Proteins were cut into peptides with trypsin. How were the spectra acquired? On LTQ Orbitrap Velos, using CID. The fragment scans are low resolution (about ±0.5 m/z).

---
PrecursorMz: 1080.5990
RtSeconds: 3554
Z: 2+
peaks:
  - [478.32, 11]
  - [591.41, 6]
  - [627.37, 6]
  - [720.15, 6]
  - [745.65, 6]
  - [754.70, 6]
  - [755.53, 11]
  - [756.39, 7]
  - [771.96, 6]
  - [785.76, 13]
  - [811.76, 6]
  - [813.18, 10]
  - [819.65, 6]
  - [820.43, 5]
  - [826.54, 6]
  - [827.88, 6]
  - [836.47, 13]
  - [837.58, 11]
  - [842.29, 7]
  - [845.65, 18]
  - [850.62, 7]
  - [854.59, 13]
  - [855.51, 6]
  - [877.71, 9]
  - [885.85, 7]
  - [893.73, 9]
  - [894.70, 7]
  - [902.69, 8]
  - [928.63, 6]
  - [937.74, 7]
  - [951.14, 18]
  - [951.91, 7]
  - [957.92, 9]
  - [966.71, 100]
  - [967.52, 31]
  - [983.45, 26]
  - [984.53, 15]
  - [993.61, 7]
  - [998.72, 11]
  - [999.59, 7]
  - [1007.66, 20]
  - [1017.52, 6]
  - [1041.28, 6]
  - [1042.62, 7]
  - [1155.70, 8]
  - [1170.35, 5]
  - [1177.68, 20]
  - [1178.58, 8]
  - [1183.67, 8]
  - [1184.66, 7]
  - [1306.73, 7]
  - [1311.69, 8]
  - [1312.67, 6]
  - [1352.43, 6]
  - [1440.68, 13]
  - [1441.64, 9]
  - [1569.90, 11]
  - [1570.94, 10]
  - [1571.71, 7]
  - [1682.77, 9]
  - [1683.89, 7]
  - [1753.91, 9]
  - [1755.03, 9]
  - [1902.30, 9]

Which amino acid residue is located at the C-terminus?
Lysine, K.

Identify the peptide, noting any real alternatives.
LDLERKVESLQEEIAFLK
Confidence: 99%

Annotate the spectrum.
478.32 (y4) | 591.41 (y5) | 1177.68 (y10) | 1306.73 (y11) | 845.65 (y14^2) | 966.71 (y16^2) | 627.37 (b5) | 755.53 (b6) | 854.59 (b7) | 983.45 (b8) | 1183.67 (b10) | 1311.69 (b11) | 1440.68 (b12) | 1569.90 (b13) | 785.76 (b13^2) | 1682.77 (b14) | 1753.91 (b15) | 877.71 (b15^2) | 951.14 (b16^2) | 1007.66 (b17^2) | 836.47 (b7-H2O) | 826.54 (a7) | 1042.62 (a9) | 1155.70 (a10) | 756.39 (b6 iso1) | 855.51 (b7 iso1) | 984.53 (b8 iso1) | 1178.58 (y10 iso1) | 1184.66 (b10 iso1) | 1312.67 (b11 iso1) | 1441.64 (b12 iso1) | 1570.94 (b13 iso1) | 1683.89 (b14 iso1) | 1755.03 (b15 iso1)